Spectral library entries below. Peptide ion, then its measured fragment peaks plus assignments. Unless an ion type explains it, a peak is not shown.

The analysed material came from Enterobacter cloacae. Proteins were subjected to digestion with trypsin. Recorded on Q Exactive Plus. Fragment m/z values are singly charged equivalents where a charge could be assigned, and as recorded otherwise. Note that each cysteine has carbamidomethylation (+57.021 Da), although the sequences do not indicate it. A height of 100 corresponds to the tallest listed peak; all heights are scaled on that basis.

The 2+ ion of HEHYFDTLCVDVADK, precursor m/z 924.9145
1) (129.102 26) y1-H2O
2) (130.086 16) y1-NH3
3) (133.043 11) immonium C(cam)
4) (136.076 13) immonium Y
5) (147.113 36) y1
6) (215.103 7) internal VD
7) (239.115 16) a2
8) (244.130 7) y2-H2O
9) (249.099 35) b2-H2O
10) (262.140 44) y2
11) (267.109 89) b2
12) (273.134 12) internal HY-CO
13) (301.130 21) internal HY
14) (333.177 49) y3
15) (375.134 12) internal CVD
16) (386.158 70) b3-H2O
17) (404.167 11) b3
18) (430.175 11) internal EHY
19) (432.246 28) y4
20) (539.243 7) a4
21) (547.272 33) y5
22) (563.233 8) internal HYFD
23) (567.234 15) b4
24) (646.347 11) y6
25) (714.302 18) b5
26) (806.376 24) y7
27) (829.339 24) b6
28) (1020.500 25) y9
29) (1025.456 7) b8-H2O
30) (1043.465 24) b8
31) (1135.540 15) y10
32) (1203.492 13) b9
33) (1282.606 69) y11
34) (1417.584 100) b11
35) (1445.667 26) y12
36) (1446.655 31) y12 13C
37) (1447.682 9) y12 13C2
38) (1582.719 71) y13
Estimated probability: 99%

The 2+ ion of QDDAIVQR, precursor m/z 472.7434
1) (72.082 34) immonium V
2) (84.045 20) immonium Q-NH3
3) (86.097 51) immonium L/I
4) (88.040 6) immonium D
5) (101.072 26) a1
6) (112.087 5) immonium R-NH3
7) (158.093 5) y1-NH3
8) (159.076 5) internal DA-CO
9) (175.120 45) y1
10) (187.072 3) internal DA
11) (216.098 4) a2
12) (226.083 12) b2-H2O
13) (227.066 11) b2-NH3
14) (228.135 9) internal VQ
15) (244.093 7) b2
16) (286.152 14) y2-NH3
17) (303.178 24) y2
18) (341.109 8) b3-H2O
19) (342.093 33) b3-NH3
20) (385.218 6) y3-NH3
21) (402.247 100) y3
22) (412.147 9) b4-H2O
23) (413.131 27) b4-NH3
24) (515.332 53) y4
25) (586.369 33) y5
26) (701.395 44) y6
27) (816.422 18) y7
Estimated probability: 99%

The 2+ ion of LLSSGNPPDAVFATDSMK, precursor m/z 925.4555
1) (171.112 3) internal AV
2) (183.113 3) internal LS-H2O
3) (199.181 5) a2
4) (201.124 2) internal LS
5) (227.176 5) b2
6) (286.140 4) internal DAV
7) (346.137 3) internal SSGN
8) (554.297 2) b6-H2O
9) (572.307 2) b6
10) (581.260 2) y5
11) (591.286 2) y11^2+
12) (652.304 2) y6
13) (799.373 8) y7
14) (898.441 2) y8
15) (969.480 4) y9
16) (1084.504 2) y10
17) (1181.549 15) y11
18) (1260.596 2) y12-H2O
19) (1278.607 100) y12
20) (1392.674 2) y13
21) (1623.729 2) y16
Estimated probability: 99%